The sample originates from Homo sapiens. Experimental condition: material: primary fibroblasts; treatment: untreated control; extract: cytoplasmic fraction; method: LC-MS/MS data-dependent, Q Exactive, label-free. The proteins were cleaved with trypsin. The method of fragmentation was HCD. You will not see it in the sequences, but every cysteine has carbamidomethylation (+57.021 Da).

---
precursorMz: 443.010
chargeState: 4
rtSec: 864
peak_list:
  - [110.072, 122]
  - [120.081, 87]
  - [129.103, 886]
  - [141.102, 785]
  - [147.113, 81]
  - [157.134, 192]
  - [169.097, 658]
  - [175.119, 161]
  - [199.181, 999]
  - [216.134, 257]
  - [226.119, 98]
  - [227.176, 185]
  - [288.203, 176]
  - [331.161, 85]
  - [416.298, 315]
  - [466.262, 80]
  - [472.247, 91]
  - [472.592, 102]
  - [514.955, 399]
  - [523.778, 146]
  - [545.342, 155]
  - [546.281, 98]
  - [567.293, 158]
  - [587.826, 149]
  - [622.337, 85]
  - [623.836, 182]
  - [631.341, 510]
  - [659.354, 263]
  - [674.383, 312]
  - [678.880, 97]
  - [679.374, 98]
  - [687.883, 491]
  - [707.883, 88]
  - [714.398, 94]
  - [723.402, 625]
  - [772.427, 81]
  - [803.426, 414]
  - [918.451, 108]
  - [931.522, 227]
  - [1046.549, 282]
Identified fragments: 147.113 y(1), 416.298 y(3), 545.342 y(4), 674.383 y(5), 803.426 y(6), 931.522 y(7), 466.262 y(7)++, 1046.549 y(8), 523.778 y(8)++, 587.826 y(9)++, 631.341 y(10)++, 687.883 y(11)++, 723.402 y(12)++, 514.955 y(13)+++, 227.176 b(2), 129.103 y(1)-H2O, 622.337 y(10)-H2O++, 678.880 y(11)-H2O++, 679.374 y(11)-NH3++, 714.398 y(12)-H2O++, 199.181 a(2), 141.102 int. PA-CO, 169.097 int. PA, 216.134 int. SK, 331.161 int. SKD
Candidate peptides:
1. ILPALSKDKEEEIRK (99%)
Protein match: Sodium/hydrogen exchanger 1 (SLC9A1, P19634)
Residues: 619-633
Organism: Homo sapiens